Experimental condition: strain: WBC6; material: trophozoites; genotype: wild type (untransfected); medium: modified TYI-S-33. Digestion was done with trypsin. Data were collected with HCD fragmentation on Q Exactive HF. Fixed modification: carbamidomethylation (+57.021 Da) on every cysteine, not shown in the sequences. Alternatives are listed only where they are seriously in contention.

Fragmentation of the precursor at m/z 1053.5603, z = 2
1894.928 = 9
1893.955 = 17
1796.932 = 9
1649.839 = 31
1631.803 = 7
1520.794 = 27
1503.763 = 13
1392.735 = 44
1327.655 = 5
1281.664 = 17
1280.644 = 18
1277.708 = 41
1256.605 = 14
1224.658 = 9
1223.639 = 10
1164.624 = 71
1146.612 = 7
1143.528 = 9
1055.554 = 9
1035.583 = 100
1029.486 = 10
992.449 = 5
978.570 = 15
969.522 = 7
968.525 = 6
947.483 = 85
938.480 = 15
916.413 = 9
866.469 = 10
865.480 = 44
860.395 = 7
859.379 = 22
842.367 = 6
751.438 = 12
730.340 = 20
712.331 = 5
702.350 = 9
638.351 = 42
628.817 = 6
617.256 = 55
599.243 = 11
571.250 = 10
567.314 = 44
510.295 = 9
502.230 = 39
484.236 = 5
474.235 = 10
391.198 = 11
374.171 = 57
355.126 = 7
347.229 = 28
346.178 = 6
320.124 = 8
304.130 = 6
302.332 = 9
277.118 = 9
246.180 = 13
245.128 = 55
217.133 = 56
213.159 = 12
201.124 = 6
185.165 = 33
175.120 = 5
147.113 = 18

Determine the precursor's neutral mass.
It comes to 2105.106 Da, via (m/z − 1.00728) × 2.

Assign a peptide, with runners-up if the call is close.
- VIPFEQDLEGLNIAGYTVK (confidence 0.99)

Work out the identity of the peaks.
{"y1": 147.113, "a2": 185.165, "internal TV": 201.124, "b2": 213.159, "internal PF-CO": 217.133, "internal PF": 245.128, "y2": 246.180, "internal FE": 277.118, "y3": 347.229, "internal PFE": 374.171, "internal PFEQ": 502.230, "y4": 510.295, "y5": 567.314, "internal PFEQD": 617.256, "y6": 638.351, "internal PFEQDL": 730.340, "y7": 751.438, "y8": 865.480, "y17-H2O^2+": 938.480, "y17^2+": 947.483, "y9": 978.570, "y10": 1035.583, "y11-H2O": 1146.612, "y11": 1164.624, "b11-H2O": 1223.639, "y12": 1277.708, "y13": 1392.735, "y14-NH3": 1503.763, "y14": 1520.794, "y15": 1649.839, "y17": 1893.955}

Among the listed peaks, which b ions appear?
b2.